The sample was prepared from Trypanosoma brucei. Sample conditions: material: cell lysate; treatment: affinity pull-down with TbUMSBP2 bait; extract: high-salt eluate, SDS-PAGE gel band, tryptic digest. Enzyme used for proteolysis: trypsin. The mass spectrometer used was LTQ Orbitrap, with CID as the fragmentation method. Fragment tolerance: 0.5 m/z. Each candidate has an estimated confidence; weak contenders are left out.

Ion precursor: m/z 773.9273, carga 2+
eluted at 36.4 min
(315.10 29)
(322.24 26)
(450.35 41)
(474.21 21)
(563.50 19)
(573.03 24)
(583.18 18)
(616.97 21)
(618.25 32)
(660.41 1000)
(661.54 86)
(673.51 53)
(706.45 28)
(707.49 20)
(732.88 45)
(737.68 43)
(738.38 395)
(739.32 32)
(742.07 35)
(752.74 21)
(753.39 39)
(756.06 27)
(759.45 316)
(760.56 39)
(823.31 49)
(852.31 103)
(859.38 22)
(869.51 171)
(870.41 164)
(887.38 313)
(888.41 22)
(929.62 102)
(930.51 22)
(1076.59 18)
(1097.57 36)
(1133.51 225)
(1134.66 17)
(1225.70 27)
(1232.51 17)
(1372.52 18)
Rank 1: SNLVGM(+15.99)GIVPLQFR (0.99)
Molecular formula: C69H115N19O19S; Error: +4.1 ppm; Intensity explained: 70%; Bonds covered: 9 of 13; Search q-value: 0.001; Source protein: Aconitate hydratase (Tb10.61.2880, Q388J9); Residues: 811-824; Taxon: Trypanosoma brucei; Precursor neutral mass: 1545.840 Da
Ion assignments: 315.10 (b3), 322.24 (y2), 450.35 (y3), 616.97 (y11++), 618.25 (b6), 660.41 (y5), 661.54 (y5 iso1), 673.51 (y12++), 759.45 (y6), 760.56 (y6 iso1), 859.38 (a9), 869.51 (b9-H2O), 887.38 (b9), 888.41 (b9 iso1), 929.62 (y8), 930.51 (y8 iso1), 1076.59 (y9), 1097.57 (b11), 1133.51 (y10), 1134.66 (y10 iso1), 1225.70 (b12)